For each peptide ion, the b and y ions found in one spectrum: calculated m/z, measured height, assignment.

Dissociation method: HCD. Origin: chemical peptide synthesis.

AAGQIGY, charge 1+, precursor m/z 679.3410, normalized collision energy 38
1. x=143.081, int=50, label=b2
2. x=182.081, int=8, label=y1
3. x=200.103, int=21, label=b3
4. x=239.103, int=15, label=y2
5. x=328.162, int=100, label=b4
6. x=352.187, int=15, label=y3
7. x=441.246, int=18, label=b5
8. x=480.245, int=2, label=y4
9. x=498.267, int=4, label=b6

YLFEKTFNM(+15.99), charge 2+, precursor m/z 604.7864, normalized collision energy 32
1. x=166.053, int=24, label=y1
2. x=277.155, int=56, label=b2
3. x=280.096, int=23, label=y2
4. x=341.184, int=1, label=b5^2
5. x=424.223, int=4, label=b3
6. x=427.165, int=11, label=y3
7. x=466.713, int=3, label=y7^2
8. x=528.212, int=14, label=y4
9. x=553.266, int=3, label=b4
10. x=656.307, int=32, label=y5
11. x=782.408, int=4, label=b6
12. x=785.350, int=35, label=y6
13. x=929.477, int=2, label=b7
14. x=932.418, int=100, label=y7
15. x=1043.520, int=2, label=b8
16. x=1045.502, int=12, label=y8

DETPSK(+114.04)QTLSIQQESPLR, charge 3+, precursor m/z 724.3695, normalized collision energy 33
1. x=175.119, int=16, label=y1
2. x=193.132, int=2, label=y3^2
3. x=245.077, int=88, label=b2
4. x=288.203, int=2, label=y2
5. x=346.124, int=25, label=b3
6. x=385.256, int=28, label=y3
7. x=429.227, int=3, label=y7^2
8. x=472.288, int=49, label=y4
9. x=601.330, int=49, label=y5
10. x=729.389, int=80, label=y6
11. x=821.450, int=8, label=y13^2
12. x=857.448, int=100, label=y7
13. x=864.966, int=4, label=y14^2
14. x=900.406, int=3, label=b7
15. x=913.492, int=30, label=y15^2
16. x=964.016, int=4, label=y16^2
17. x=970.532, int=29, label=y8
18. x=1001.453, int=4, label=b8
19. x=1057.564, int=65, label=y9
20. x=1114.537, int=2, label=b9
21. x=1170.648, int=17, label=y10
22. x=1201.570, int=3, label=b10
23. x=1271.695, int=19, label=y11
24. x=1399.754, int=13, label=y12

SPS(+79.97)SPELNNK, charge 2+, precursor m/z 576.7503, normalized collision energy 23
1. x=147.113, int=16, label=y1
2. x=185.092, int=59, label=b2
3. x=261.156, int=17, label=y2
4. x=352.090, int=10, label=b3
5. x=357.693, int=24, label=y6^2
6. x=375.199, int=30, label=y3
7. x=439.122, int=42, label=b4
8. x=488.283, int=28, label=y4
9. x=533.234, int=82, label=y9^2
10. x=617.325, int=8, label=y5
11. x=665.218, int=14, label=b6
12. x=714.378, int=100, label=y6
13. x=778.302, int=18, label=b7
14. x=801.410, int=40, label=y7
15. x=892.345, int=10, label=b8
16. x=968.408, int=33, label=y8
17. x=1006.388, int=6, label=b9

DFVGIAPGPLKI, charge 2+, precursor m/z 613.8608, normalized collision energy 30
1. x=132.102, int=4, label=y1
2. x=260.197, int=12, label=y2
3. x=263.103, int=100, label=b2
4. x=312.708, int=2, label=y6^2
5. x=348.226, int=1, label=y7^2
6. x=362.171, int=19, label=b3
7. x=419.193, int=34, label=b4
8. x=470.334, int=7, label=y4
9. x=482.813, int=3, label=y10^2
10. x=527.355, int=6, label=y5
11. x=532.277, int=8, label=b5
12. x=603.314, int=5, label=b6
13. x=624.408, int=94, label=y6
14. x=695.445, int=59, label=y7
15. x=808.529, int=12, label=y8
16. x=865.551, int=97, label=y9
17. x=964.619, int=30, label=y10

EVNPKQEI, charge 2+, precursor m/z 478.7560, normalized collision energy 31
1. x=132.102, int=63, label=y1
2. x=229.118, int=36, label=b2
3. x=307.679, int=19, label=y5^2
4. x=389.203, int=15, label=y3
5. x=517.298, int=41, label=y4
6. x=614.351, int=100, label=y5
7. x=696.367, int=10, label=b6
8. x=728.394, int=37, label=y6
9. x=825.410, int=14, label=b7

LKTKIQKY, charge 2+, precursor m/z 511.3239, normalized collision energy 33
1. x=182.081, int=18, label=y1
2. x=242.186, int=33, label=b2
3. x=310.176, int=31, label=y2
4. x=343.234, int=11, label=b3
5. x=420.787, int=24, label=b7^2
6. x=438.235, int=7, label=y3
7. x=454.782, int=28, label=y7^2
8. x=551.319, int=8, label=y4
9. x=584.413, int=5, label=b5
10. x=679.414, int=22, label=y5
11. x=712.472, int=12, label=b6
12. x=780.461, int=100, label=y6
13. x=908.556, int=16, label=y7

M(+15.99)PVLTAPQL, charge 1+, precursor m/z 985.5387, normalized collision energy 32
1. x=245.095, int=39, label=b2
2. x=260.160, int=10, label=y2
3. x=344.164, int=73, label=b3
4. x=357.213, int=100, label=y3
5. x=428.250, int=22, label=y4
6. x=457.248, int=45, label=b4
7. x=529.298, int=4, label=y5
8. x=558.296, int=29, label=b5
9. x=629.333, int=27, label=b6
10. x=642.382, int=4, label=y6

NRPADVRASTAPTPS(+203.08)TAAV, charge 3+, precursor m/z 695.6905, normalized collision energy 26
1. x=118.086, int=8, label=y1
2. x=189.123, int=32, label=y2
3. x=260.160, int=4, label=y3
4. x=554.268, int=20, label=b5
5. x=570.299, int=6, label=b11^2
6. x=669.350, int=15, label=b13^2
7. x=862.932, int=14, label=b15^2
8. x=913.456, int=36, label=b16^2
9. x=948.974, int=100, label=b17^2
10. x=984.493, int=37, label=b18^2

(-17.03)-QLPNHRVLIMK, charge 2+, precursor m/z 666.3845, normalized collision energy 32
1. x=147.113, int=75, label=y1
2. x=225.123, int=5, label=b2
3. x=278.153, int=63, label=y2
4. x=365.193, int=10, label=b6^2
5. x=391.237, int=20, label=y3
6. x=414.727, int=40, label=b7^2
7. x=448.779, int=8, label=y7^2
8. x=471.269, int=100, label=b8^2
9. x=504.321, int=5, label=y4
10. x=505.800, int=4, label=y8^2
11. x=527.811, int=75, label=b9^2
12. x=554.326, int=42, label=y9^2
13. x=573.278, int=4, label=b5
14. x=593.332, int=17, label=b10^2
15. x=759.491, int=9, label=y6
16. x=896.550, int=5, label=y7
17. x=941.532, int=35, label=b8
18. x=1010.593, int=6, label=y8
19. x=1054.616, int=51, label=b9
20. x=1185.656, int=19, label=b10

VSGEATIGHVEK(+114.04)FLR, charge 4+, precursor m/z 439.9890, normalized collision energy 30
1. x=175.119, int=18, label=y1
2. x=187.108, int=22, label=b2
3. x=244.129, int=2, label=b3
4. x=288.203, int=12, label=y2
5. x=339.208, int=1, label=y4^2
6. x=373.172, int=6, label=b4
7. x=435.271, int=19, label=y3
8. x=444.209, int=4, label=b5
9. x=453.264, int=1, label=y6^2
10. x=462.261, int=1, label=y11^3
11. x=521.793, int=65, label=y7^2
12. x=528.279, int=5, label=b14^3
13. x=545.257, int=2, label=b6
14. x=550.304, int=100, label=y8^2
15. x=606.846, int=62, label=y9^2
16. x=657.370, int=60, label=y10^2
17. x=677.409, int=23, label=y4
18. x=692.888, int=81, label=y11^2
19. x=757.410, int=18, label=y12^2
20. x=785.920, int=16, label=y13^2
21. x=806.452, int=39, label=y5
22. x=905.520, int=44, label=y6
23. x=1042.579, int=10, label=y7
24. x=1099.601, int=20, label=y8
25. x=1212.685, int=2, label=y9

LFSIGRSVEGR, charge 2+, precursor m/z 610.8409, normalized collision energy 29
1. x=175.119, int=14, label=y1
2. x=232.140, int=100, label=y2
3. x=261.160, int=14, label=b2
4. x=989.541, int=71, label=b9

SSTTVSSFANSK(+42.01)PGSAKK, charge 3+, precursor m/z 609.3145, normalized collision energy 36
1. x=147.113, int=10, label=y1
2. x=175.071, int=17, label=b2
3. x=275.208, int=6, label=y2
4. x=294.179, int=5, label=y6^2
5. x=346.245, int=4, label=y3
6. x=479.769, int=2, label=y9^2
7. x=490.298, int=6, label=y5
8. x=515.288, int=7, label=y10^2
9. x=587.351, int=100, label=y6
10. x=588.822, int=7, label=y11^2
11. x=632.338, int=7, label=y12^2
12. x=675.854, int=15, label=y13^2
13. x=725.388, int=9, label=y14^2
14. x=757.457, int=9, label=y7
15. x=775.912, int=2, label=y15^2
16. x=844.489, int=13, label=y8
17. x=958.532, int=24, label=y9
18. x=1029.569, int=18, label=y10
19. x=1176.637, int=7, label=y11
20. x=1263.669, int=5, label=y12
21. x=1350.701, int=9, label=y13

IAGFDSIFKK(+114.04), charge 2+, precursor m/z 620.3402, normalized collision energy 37
1. x=185.128, int=59, label=b2
2. x=242.150, int=39, label=b3
3. x=261.156, int=54, label=y1
4. x=389.251, int=100, label=y2
5. x=499.769, int=2, label=y7^2
6. x=504.245, int=2, label=b5
7. x=536.319, int=98, label=y3
8. x=591.277, int=4, label=b6
9. x=649.403, int=18, label=y4
10. x=736.435, int=36, label=y5
11. x=851.462, int=39, label=y6
12. x=998.531, int=12, label=y7
13. x=1055.552, int=30, label=y8
14. x=1126.589, int=23, label=y9